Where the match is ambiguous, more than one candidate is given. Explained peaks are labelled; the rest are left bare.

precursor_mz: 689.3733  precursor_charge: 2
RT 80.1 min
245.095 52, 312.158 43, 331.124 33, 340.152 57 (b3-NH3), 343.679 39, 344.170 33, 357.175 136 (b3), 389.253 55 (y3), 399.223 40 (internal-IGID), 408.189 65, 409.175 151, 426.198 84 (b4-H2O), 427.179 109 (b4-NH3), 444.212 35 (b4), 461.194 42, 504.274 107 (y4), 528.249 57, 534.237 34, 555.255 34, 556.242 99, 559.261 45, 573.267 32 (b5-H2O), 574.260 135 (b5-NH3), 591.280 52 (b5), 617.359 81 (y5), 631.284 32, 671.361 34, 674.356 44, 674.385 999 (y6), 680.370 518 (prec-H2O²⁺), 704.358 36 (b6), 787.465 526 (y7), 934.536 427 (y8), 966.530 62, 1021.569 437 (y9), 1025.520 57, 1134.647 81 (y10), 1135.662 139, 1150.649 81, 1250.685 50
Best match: QDLSFIGIDLTR 0.99
Formula: C61H100N16O20 | Bond coverage: 8 of 11

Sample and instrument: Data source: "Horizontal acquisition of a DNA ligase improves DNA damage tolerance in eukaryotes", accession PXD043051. The sample is from Adineta vaga. Sample conditions: material: whole animal soluble protein extract. Enzymatic digestion was performed using trypsin. These spectra were measured on timsTOF Pro.